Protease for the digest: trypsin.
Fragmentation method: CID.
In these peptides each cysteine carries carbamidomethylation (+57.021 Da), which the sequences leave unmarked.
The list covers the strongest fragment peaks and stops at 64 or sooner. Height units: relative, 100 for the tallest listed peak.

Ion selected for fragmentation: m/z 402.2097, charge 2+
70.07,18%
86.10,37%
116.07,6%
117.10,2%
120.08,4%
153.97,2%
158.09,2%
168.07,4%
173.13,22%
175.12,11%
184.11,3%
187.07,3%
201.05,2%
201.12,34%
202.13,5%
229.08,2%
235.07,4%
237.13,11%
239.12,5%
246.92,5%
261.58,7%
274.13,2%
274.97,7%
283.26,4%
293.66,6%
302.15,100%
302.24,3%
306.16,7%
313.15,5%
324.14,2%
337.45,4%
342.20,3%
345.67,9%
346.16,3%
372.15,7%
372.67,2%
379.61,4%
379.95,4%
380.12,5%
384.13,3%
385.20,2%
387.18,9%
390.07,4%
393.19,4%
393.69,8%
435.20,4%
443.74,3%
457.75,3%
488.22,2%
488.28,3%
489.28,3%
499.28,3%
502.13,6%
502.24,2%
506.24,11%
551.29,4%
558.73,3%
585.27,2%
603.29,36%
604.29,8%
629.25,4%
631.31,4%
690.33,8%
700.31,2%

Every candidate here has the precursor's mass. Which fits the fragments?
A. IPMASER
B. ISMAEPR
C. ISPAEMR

Answer: C

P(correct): 0.99
Assignments: 175.12 y1, 306.16 y2, 435.20 y3, 506.24 y4, 603.29 y5, 302.15 y5^2+, 690.33 y6, 345.67 y6^2+, 201.12 b2, 158.09 y1-17, 488.22 y4-18, 585.27 y5-18, 173.13 a2, 70.07 immonium P, 86.10 immonium L/I